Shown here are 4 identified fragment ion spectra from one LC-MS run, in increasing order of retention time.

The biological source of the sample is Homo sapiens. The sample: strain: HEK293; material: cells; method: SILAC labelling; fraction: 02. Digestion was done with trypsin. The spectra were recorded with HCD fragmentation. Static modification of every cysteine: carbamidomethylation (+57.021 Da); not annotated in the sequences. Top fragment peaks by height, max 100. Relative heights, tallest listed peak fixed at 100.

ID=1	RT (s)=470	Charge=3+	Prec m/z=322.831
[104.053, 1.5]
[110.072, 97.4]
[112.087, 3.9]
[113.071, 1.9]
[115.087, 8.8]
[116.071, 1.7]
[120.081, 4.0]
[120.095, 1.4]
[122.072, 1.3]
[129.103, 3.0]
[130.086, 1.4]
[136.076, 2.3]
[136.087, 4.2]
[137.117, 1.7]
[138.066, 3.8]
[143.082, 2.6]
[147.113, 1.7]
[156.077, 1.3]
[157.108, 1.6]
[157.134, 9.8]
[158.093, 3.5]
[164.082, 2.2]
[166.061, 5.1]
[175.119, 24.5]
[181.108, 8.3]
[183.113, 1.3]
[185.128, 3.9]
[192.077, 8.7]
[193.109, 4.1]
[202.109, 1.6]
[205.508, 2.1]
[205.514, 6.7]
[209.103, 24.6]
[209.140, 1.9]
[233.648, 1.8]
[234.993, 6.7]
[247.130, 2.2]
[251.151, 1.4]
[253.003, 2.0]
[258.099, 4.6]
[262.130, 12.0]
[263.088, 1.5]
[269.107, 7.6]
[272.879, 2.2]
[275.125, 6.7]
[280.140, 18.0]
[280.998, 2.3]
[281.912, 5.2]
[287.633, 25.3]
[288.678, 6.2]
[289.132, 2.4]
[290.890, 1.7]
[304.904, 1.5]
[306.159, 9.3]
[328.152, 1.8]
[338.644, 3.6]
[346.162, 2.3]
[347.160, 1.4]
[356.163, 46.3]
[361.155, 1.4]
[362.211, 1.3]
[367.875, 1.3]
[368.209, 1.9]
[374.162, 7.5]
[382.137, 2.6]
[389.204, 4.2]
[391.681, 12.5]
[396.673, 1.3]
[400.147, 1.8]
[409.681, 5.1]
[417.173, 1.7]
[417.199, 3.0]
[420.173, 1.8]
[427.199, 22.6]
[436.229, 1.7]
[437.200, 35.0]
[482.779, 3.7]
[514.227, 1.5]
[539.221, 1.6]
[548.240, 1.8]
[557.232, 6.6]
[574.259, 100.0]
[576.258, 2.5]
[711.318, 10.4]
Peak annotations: 574.259 = y4; 110.072 = imm. H; 356.163 = y5++; 437.200 = y3; 287.633 = y4++; 209.103 = int(AH); 175.119 = y1; 427.199 = y7++; 280.140 = int(AAH); 391.681 = y6++; 711.318 = y5; 157.134 = a2; 306.159 = y2; 115.087 = int(AA-CO); 181.108 = int(AH-CO); 269.107 = int(HM); 275.125 = int(HH); 557.232 = y4-NH3; 185.128 = b2; 112.087 = imm. R-NH3; 158.093 = y1-NH3; 417.199 = int(AAHH); 143.082 = int(AA); 289.132 = y2-NH3; 346.162 = int(AHH); 247.130 = int(HH-CO); 420.173 = y3-NH3; 400.147 = int(HMM); 157.108 = y1-H2O; 263.088 = int(MM); 104.053 = imm. M
Shortlist:
1. IAAHHMMR, 0.99
Calculated monoisotopic mass: 965.4688 Da
Intensity explained: 76%

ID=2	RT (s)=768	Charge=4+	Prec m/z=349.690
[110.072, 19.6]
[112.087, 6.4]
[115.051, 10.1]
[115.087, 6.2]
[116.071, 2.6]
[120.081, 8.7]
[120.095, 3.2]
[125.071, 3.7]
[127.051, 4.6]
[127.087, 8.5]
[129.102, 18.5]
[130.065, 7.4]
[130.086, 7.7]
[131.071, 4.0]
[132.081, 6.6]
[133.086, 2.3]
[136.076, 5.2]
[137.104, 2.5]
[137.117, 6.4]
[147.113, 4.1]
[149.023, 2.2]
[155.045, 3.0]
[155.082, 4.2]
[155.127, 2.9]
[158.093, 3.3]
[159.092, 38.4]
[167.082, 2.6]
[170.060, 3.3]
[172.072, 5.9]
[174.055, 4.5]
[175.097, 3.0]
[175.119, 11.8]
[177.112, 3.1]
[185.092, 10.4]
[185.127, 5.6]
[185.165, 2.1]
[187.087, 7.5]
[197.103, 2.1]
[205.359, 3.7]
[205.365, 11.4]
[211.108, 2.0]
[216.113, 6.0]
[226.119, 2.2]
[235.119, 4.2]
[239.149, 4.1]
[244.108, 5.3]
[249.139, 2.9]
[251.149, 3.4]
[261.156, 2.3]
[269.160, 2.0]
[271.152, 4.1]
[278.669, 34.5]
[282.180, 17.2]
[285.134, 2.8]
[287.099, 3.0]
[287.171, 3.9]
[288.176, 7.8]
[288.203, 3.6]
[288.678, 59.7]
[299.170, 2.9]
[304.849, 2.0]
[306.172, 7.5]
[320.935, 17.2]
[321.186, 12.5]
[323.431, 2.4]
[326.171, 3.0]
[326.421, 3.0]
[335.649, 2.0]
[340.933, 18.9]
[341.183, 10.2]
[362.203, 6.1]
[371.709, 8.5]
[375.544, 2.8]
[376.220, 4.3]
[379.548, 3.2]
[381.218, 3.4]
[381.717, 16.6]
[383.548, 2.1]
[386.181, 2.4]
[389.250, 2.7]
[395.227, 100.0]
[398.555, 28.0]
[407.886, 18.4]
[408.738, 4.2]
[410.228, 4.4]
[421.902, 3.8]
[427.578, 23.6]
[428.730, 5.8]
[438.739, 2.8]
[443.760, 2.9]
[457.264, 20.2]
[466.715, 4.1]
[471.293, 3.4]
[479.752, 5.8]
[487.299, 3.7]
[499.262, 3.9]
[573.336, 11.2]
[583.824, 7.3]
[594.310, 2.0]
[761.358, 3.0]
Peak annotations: 395.227 = y11+++; 427.578 = y12+++; 457.264 = y8++; 407.886 = b12+++; 320.935 = y12++++; 321.186 = y12++++ 13C; 175.119 = y1; 573.336 = y5; 185.092 = a2; 583.824 = y11-NH3++; 112.087 = imm. R-NH3; 376.220 = y10+++; 408.738 = y7++; 271.152 = int(GGR); 287.171 = y5++; 288.203 = y2; 158.093 = y1-NH3; 389.250 = y3
Shortlist:
1. DPGGRPSRPSTLR, 0.90
Calculated monoisotopic mass: 1394.7379 Da
Intensity explained: 32%

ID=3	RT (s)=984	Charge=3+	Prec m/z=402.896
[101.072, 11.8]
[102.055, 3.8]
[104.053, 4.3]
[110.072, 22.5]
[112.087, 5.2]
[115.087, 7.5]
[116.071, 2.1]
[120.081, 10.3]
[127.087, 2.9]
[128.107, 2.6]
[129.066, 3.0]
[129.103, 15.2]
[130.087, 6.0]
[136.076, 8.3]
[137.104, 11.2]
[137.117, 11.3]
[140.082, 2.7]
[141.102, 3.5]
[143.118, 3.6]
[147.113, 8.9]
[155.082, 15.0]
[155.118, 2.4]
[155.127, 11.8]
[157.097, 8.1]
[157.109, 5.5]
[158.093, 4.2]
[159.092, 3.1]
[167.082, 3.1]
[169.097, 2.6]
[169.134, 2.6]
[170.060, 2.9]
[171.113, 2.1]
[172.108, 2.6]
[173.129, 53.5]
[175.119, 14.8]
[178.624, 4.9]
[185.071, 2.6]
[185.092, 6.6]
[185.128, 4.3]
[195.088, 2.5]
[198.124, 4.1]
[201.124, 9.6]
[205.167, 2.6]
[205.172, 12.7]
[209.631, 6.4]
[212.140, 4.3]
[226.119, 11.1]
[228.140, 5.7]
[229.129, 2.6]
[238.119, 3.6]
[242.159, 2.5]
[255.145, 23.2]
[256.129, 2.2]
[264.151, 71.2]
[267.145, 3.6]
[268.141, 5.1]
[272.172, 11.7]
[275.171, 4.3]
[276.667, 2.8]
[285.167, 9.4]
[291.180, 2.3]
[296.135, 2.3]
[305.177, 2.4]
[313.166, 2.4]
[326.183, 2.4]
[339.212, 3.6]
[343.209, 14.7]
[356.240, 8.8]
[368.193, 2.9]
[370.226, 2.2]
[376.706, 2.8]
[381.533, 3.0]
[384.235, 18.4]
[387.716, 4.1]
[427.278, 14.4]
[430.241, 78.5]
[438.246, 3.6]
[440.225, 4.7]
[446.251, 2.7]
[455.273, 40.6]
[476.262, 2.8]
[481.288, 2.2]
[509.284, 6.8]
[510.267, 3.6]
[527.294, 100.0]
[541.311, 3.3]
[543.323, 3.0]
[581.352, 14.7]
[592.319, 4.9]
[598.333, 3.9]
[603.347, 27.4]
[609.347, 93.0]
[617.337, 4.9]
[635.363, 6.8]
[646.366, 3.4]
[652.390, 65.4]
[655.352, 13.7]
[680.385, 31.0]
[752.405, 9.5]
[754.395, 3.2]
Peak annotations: 527.294 = y5; 609.347 = b6; 430.241 = y4; 264.151 = y5++; 652.390 = a7; 455.273 = b4; 680.385 = b7; 255.145 = y2-NH3; 384.235 = b3; 155.082 = int(PG); 175.119 = y1; 343.209 = y3; 581.352 = a6; 427.278 = a4; 655.352 = y7; 101.072 = imm. Q; 272.172 = y2; 226.119 = int(APG); 752.405 = y8; 285.167 = b2; 356.240 = a3; 157.097 = int(PS-CO); 509.284 = y5-H2O; 185.092 = int(PS); 228.140 = b4++; 157.109 = y1-H2O; 112.087 = imm. R-NH3; 268.141 = b2-NH3; 592.319 = b6-NH3; 158.093 = y1-NH3; 598.333 = y6; 510.267 = y5-NH3; 143.118 = int(VA-CO); 438.246 = b4-NH3; 238.119 = int(APS-H2O); 141.102 = int(AP-CO); 167.082 = int(PS-H2O); 129.066 = int(GA); 368.193 = y8-NH3++; 127.087 = int(PG-CO); 376.706 = y8++; 276.667 = b5++; 172.108 = y3++; 169.097 = int(AP); 305.177 = b6++; 326.183 = y3-NH3; 256.129 = int(APS); 171.113 = int(VA)
Shortlist:
1. RQVAPGAPSAPR, 0.99
Calculated monoisotopic mass: 1205.6629 Da
Intensity explained: 69%

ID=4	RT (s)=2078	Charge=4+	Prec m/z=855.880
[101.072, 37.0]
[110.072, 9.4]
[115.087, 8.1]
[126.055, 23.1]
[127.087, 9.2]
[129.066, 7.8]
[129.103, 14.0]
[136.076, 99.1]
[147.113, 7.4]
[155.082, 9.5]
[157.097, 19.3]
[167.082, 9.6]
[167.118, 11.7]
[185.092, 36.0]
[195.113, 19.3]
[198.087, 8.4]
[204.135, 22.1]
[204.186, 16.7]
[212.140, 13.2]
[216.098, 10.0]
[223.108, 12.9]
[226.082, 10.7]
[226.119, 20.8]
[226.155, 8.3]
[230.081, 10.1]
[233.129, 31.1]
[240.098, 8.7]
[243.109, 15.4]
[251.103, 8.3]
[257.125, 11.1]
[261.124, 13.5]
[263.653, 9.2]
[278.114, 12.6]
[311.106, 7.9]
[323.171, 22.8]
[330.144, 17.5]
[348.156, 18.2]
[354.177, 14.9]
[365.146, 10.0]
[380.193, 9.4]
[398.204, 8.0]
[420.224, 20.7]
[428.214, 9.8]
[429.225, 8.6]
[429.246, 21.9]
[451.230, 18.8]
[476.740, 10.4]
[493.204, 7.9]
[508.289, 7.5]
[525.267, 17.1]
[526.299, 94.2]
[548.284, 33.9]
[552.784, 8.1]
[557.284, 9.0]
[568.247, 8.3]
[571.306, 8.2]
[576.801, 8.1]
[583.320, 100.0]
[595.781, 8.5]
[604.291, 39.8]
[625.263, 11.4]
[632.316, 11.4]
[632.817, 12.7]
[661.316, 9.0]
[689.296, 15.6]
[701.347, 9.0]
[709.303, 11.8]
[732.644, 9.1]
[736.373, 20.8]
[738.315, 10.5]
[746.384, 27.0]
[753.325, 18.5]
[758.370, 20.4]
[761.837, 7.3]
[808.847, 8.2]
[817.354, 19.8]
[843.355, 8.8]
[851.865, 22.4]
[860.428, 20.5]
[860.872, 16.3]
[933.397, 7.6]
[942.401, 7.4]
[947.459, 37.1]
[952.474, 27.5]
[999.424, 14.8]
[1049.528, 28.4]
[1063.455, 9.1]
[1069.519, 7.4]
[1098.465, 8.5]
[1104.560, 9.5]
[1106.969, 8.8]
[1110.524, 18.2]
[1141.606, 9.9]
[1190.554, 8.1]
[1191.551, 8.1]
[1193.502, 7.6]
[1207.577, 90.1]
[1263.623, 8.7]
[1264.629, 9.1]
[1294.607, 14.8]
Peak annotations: 583.320 = y6; 136.076 = imm. Y; 526.299 = y5; 1207.577 = y11; 604.291 = y11++; 947.459 = y9; 101.072 = imm. Q; 185.092 = b2; 233.129 = int(PY-CO); 746.384 = y7; 323.171 = int(PPQ); 851.865 = b16-H2O++; 204.135 = y2; 429.246 = y4; 226.119 = int(PQ); 860.428 = y8; 817.354 = b15++; 195.113 = int(PP); 157.097 = a2; 753.325 = b14++; 1110.524 = y10; 348.156 = b3; 330.144 = b3-H2O; 860.872 = b16++; 689.296 = b13++; 243.109 = int(NQ); 999.424 = b18++; 1294.607 = y12; 129.103 = y1-H2O; 261.124 = int(PY); 223.108 = int(SY-CO); 278.114 = int(YN); 167.118 = int(PP-CO); 625.263 = b12++; 257.125 = int(QQ); 216.098 = int(QS); 365.146 = int(SYN); 167.082 = b2-H2O; 155.082 = int(GP); 110.072 = imm. H; 380.193 = int(GPPQ); 127.087 = int(GP-CO); 263.653 = y5++; 1063.455 = b19++; 1106.969 = b20++; 595.781 = y11-NH3++; 1098.465 = b20-NH3++; 198.087 = int(QS-H2O); 251.103 = int(SY); 808.847 = b15-NH3++; 1191.551 = y11-NH3 13C; 1190.554 = y11-NH3; 493.204 = int(QSYN); 933.397 = b17-H2O++; 147.113 = y1; 942.401 = b17++
Shortlist:
1. PSYGSGYQSHQGQQQSYNQSPYSNYGPPQGK picked at isotope +1, 0.90
Calculated monoisotopic mass: 3418.4875 Da
Intensity explained: 69%